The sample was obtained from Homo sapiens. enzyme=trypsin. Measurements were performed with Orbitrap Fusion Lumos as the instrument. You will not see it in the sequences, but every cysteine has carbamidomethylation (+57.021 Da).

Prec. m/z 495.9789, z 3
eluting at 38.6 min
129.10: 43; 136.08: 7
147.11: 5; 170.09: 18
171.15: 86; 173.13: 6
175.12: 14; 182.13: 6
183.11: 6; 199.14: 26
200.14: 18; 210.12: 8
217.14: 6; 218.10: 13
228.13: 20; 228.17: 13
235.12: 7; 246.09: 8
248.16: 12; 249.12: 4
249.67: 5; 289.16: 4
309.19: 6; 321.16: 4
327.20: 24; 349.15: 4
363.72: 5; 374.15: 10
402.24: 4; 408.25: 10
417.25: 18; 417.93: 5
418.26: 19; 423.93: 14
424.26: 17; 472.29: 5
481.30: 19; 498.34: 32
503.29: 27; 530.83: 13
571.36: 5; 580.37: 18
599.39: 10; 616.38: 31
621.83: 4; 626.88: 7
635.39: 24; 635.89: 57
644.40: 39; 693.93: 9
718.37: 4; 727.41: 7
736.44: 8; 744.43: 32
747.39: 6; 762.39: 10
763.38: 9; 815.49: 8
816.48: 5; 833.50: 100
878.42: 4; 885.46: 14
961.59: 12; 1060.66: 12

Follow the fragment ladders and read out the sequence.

The uncharged mass of the precursor at m/z 495.9789 (3+) is 1484.915 Da.

The y ions, taken from the C-terminus, build up from water plus a proton (19.018):
y1 175.12: +156.10 = R
y 498.34: +323.22 = a gap, left open
y 599.39: +101.05 = T
y 736.44: +137.05 = H
y 833.50: +97.06 = P
y 961.59: +128.09 = K
y 1060.66: +99.07 = V
Step from the final y ion to the whole peptide (MH+): 425.26 = a gap, left open

b series from the N-terminal end, starting value H+ (1.007):
b2 199.14: +198.13 = perhaps V + V
b3 327.20: +128.06 = Q

Joining the ladders at b 327.20 and y 1060.66: 99.07 = V

Combined: {198.13}QVVKPHT{323.22}R. These steps give only the mass of each gap.

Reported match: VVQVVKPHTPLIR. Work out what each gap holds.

VV weighs 198.137, for the gap of 198.13.
PLI weighs 323.221, for the gap of 323.22.
Its calculated mass is 1484.919 Da, and the precursor gives 1484.915.

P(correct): 0.99
Fragment annotation: [(833.50, "y7"), (171.15, "a2"), (635.89, "y11-17^2"), (644.40, "y11^2"), (498.34, "y4"), (199.14, "b2"), (327.20, "b3"), (635.39, "y11-18^2"), (228.13, "int. VQ"), (481.30, "y8^2"), (417.25, "y7^2"), (580.37, "y10^2"), (200.14, "int. VQ-28"), (175.12, "y1"), (228.17, "int. VK"), (530.83, "y9^2"), (1060.66, "y9"), (961.59, "y8"), (599.39, "y5"), (408.25, "y7-18^2"), (693.93, "y12^2"), (815.49, "y7-18"), (736.44, "y6"), (235.12, "int. PH"), (309.19, "b3-18"), (249.67, "y4^2"), (571.36, "y10-18^2"), (472.29, "y8-18^2")]